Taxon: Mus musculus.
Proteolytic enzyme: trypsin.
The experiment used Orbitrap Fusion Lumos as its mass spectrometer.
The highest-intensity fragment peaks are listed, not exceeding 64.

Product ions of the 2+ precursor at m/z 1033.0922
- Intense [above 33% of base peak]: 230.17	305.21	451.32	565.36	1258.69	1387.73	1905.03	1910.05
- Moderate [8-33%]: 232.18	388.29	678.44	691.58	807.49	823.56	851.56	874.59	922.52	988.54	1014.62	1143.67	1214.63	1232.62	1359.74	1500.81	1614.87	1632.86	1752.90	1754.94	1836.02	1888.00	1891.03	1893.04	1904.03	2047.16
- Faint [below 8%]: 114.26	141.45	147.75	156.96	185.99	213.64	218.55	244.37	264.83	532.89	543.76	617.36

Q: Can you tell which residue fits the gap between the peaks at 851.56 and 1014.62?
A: With a residue mass of 163.06, tyrosine (Y) matches the gap of 163.06.

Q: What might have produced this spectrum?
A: (+304.21)-NK(+304.21)YEDEINK(+304.21)
P(correct): 99%

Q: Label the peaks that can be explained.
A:
* 305.21 = whole tag
* 451.32 = y1
* 565.36 = y2
* 807.49 = y4
* 823.56 = a2
* 851.56 = b2
* 922.52 = y5
* 1014.62 = b3
* 1143.67 = b4
* 1214.63 = y7
* 1258.69 = b5
* 1359.74 = a6
* 1387.73 = b6
* 1500.81 = b7
* 1614.87 = b8

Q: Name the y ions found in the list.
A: y1, y2, y4, y5 and y7.

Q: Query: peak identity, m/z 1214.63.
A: The ion observed at m/z 1214.63 is y7. It represents the last 7 residues (YEDEINK), charge 1+.

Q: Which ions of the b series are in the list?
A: b2, b3, b4, b5, b6, b7 and b8.

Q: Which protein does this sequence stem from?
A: Keratin, type II cytoskeletal 79 (Krt79, Q8VED5), residues 228 to 236 (shared; other genes: 7).